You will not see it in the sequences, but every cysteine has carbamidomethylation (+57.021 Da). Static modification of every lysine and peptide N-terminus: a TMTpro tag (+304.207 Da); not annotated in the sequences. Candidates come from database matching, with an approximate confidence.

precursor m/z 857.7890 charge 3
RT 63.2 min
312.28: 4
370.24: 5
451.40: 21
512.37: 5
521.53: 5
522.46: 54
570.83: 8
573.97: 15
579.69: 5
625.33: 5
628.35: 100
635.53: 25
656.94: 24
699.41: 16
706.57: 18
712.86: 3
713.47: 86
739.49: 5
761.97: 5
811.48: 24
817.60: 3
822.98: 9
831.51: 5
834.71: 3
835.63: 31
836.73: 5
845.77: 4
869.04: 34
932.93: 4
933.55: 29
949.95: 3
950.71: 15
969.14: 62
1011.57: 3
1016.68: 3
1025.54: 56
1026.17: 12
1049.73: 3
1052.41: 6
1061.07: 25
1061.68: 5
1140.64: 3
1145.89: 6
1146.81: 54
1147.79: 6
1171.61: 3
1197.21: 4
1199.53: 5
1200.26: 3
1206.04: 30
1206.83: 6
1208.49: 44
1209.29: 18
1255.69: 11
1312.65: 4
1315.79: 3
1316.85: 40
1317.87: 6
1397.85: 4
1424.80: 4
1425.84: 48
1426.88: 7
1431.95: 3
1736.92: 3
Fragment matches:
y1 +K 451.40
y2 +A 522.46
y3 +I 635.53
y4 +A 706.57
y5 +E 835.63
y6 +D 950.71
y7 +V 1049.73
y8 +P 1146.81
y8(2+) 573.97
y10 +GI 1316.85
y11 +N[+0.9840] 1431.95
b3 +YRD 739.49
b3(2+) 370.24
b6 +GSQ 1011.57
b7 +E 1140.64
b7(2+) 570.83
b8 +N[+0.9840] 1255.69
b8(2+) 628.35
b9 +G 1312.65
b9(2+) 656.94
b10 +I 1425.84
b10(2+) 713.47
b11(2+) +P 761.97
b12(2+) +V 811.48
b13 +D 1736.92
b13(2+) 869.04
b14(2+) +E 933.55
b15(2+) +A 969.14
b16(2+) +I 1025.54
b17(2+) +A 1061.07
y5-18 817.60
b16-18(2+) 1016.68
y5 iso1 836.73
y8 iso1 1147.79
y10 iso1 1317.87
b10 iso1 1426.88
Possible identities:
  YRDGSQEN[+0.9840]GIPVDEAIAK	99%
PTMs: deamidation on N8
Calculated mass: 2570.3473 Da
Species: Streptomyces venezuelae
Residues whose order the peaks leave open: Y1-D3, G4-Q6

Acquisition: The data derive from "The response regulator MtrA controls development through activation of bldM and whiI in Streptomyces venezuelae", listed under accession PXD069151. Sample species: Streptomyces venezuelae. Recorded for this sample: strain: NRRL B-65442; material: mycelium from agar colonies; time: 5 days; mixed channels: wild type and mtrA deletion, each on MYM agar and R2YE agar; genome: NZ_CP018074.1. Protease for the digest: trypsin. Tandem mass spectra were obtained on Orbitrap Eclipse by means of CID fragmentation. Fragments were measured at unit resolution, so match them within 0.5 m/z.